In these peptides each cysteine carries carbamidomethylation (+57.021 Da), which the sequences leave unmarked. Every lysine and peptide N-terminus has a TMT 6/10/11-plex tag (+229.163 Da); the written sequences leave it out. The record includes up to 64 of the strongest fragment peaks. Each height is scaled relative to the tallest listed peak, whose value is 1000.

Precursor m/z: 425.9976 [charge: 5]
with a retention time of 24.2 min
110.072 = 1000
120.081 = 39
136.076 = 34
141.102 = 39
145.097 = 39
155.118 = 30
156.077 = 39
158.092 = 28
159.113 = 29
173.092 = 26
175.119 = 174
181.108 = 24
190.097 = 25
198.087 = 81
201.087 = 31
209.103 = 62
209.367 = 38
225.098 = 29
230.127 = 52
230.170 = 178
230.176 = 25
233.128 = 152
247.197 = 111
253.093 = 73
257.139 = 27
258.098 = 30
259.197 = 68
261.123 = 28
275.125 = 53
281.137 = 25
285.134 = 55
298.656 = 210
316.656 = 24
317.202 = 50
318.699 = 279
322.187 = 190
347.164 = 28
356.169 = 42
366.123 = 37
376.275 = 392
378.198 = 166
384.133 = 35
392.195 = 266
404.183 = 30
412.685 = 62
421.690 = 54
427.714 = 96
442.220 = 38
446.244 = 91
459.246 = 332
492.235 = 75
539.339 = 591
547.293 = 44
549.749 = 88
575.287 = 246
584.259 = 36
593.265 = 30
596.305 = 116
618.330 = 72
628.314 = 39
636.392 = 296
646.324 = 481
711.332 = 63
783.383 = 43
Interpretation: SEEAHAEDSVMDHHFR
Confidence: very high, 99%
Modifications: only the fixed ones; Molecular formula: C86[13C]4H133N26[15N]O31S; Theoretical neutral mass: 2124.9486 Da; Share of listed intensity explained: 64%; Backbone bonds with an ion: 15 of 15; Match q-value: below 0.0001; Neutral mass: 2124.952 Da; Residues the ladder does not order: none
Fragment annotation:
110.072 = 1000 <H immonium>
120.081 = 39 <F immonium>
136.076 = 34 <n/a>
141.102 = 39 <n/a>
145.097 = 39 <n/a>
155.118 = 30 <n/a>
156.077 = 39 <n/a>
158.092 = 28 <y1-NH3>
159.113 = 29 <n/a>
173.092 = 26 <internal EA-CO>
175.119 = 174 <y1>
181.108 = 24 <internal AH-CO>
190.097 = 25 <n/a>
198.087 = 81 <n/a>
201.087 = 31 <internal EA>
209.103 = 62 <internal AH>
209.367 = 38 <n/a>
225.098 = 29 <internal DH-CO>
230.127 = 52 <y3++>
230.170 = 178 <intact tag>
230.176 = 25 <n/a>
233.128 = 152 <n/a>
247.197 = 111 <n/a>
253.093 = 73 <internal DH>
257.139 = 27 <internal HF-CO>
258.098 = 30 <n/a>
259.197 = 68 <n/a>
261.123 = 28 <n/a>
275.125 = 53 <internal HH>
281.137 = 25 <n/a>
285.134 = 55 <internal HF>
298.656 = 210 <y4++>
316.656 = 24 <n/a>
317.202 = 50 <b1>
318.699 = 279 <n/a>
322.187 = 190 <y2>
347.164 = 28 <y5-H2O++>
356.169 = 42 <y5++>
366.123 = 37 <n/a>
376.275 = 392 <n/a>
378.198 = 166 <n/a>
384.133 = 35 <internal MDH>
392.195 = 266 <b5++>
404.183 = 30 <n/a>
412.685 = 62 <y6-H2O++>
421.690 = 54 <y6++>
427.714 = 96 <b6++>
442.220 = 38 <y3-NH3>
446.244 = 91 <b2>
459.246 = 332 <y3>
492.235 = 75 <b7++>
539.339 = 591 <n/a>
547.293 = 44 <a3>
549.749 = 88 <b8++>
575.287 = 246 <b3>
584.259 = 36 <b9-H2O++>
593.265 = 30 <b9++>
596.305 = 116 <y4>
618.330 = 72 <a4>
628.314 = 39 <b4-H2O>
636.392 = 296 <n/a>
646.324 = 481 <b4>
711.332 = 63 <y5>
783.383 = 43 <b5>

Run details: Source species: Homo sapiens. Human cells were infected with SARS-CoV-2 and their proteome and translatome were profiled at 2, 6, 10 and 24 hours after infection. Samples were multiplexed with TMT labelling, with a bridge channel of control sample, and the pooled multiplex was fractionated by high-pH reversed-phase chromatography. Sample conditions: run type: fraction series; material: cells; fraction: 2. Peptides were produced with trypsin as the protease. For these measurements the instrument was Q Exactive HF and fragmentation was done by HCD.